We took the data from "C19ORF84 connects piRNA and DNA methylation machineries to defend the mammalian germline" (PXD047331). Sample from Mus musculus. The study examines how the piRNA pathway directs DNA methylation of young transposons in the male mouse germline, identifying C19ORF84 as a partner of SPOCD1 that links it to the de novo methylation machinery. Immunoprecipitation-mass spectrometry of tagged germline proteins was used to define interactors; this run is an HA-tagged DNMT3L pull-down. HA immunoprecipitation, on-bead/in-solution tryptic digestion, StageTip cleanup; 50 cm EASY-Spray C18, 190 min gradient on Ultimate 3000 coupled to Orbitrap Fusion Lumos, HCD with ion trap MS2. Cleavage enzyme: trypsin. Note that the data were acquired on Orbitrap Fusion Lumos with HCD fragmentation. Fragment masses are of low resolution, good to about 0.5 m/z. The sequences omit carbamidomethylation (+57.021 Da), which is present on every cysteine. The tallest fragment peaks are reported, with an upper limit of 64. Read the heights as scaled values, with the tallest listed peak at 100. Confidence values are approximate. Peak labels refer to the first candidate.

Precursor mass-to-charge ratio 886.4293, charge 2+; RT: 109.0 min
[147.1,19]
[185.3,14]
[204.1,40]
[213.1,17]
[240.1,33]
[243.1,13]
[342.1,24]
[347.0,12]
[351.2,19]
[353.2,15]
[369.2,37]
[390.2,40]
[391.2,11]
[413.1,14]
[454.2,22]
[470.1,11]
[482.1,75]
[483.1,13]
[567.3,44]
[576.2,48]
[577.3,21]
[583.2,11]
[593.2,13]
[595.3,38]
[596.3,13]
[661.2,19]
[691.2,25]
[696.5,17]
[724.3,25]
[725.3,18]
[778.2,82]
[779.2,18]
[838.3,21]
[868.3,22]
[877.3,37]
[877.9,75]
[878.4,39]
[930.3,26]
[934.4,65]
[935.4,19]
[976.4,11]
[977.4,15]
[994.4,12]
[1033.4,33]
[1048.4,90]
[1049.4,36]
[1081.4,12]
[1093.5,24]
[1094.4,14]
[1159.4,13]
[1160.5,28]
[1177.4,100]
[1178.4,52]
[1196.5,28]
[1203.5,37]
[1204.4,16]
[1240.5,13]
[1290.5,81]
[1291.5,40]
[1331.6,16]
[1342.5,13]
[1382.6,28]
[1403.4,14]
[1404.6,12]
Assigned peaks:
147.1 y1
204.1 y2
390.2 y3
576.2 y5
691.2 y6
778.2 y7
877.3 y8
934.4 y9
1048.4 y10
1177.4 y11
1290.5 y12
240.1 b2
369.2 b3
482.1 b4
595.3 b5
724.3 b6
838.3 b7
994.4 b9
1196.5 b11
1382.6 b13
1160.5 y11-NH3
351.2 b3-H2O
976.4 b9-H2O
977.4 b9-NH3
454.2 a4
696.5 a6
877.9 p-H2O²⁺
391.2 y3 iso1
483.1 b4 iso1
596.3 b5 iso1
779.2 y7 iso1
935.4 y9 iso1
1049.4 y10 iso1
1178.4 y11 iso1
1291.5 y12 iso1
Peptide: (-17.03)-QKELLENGVSDGEWGK
Match confidence: 99%
Theoretical neutral mass: 1770.8424 Da
Share of listed intensity explained: 70%
Source protein: SH2 domain-containing protein 3C (Sh2d3c, Q9QZS8)
Measured neutral mass: 1770.844 Da
Stretches of unproven order: Q1-K2, G12-E13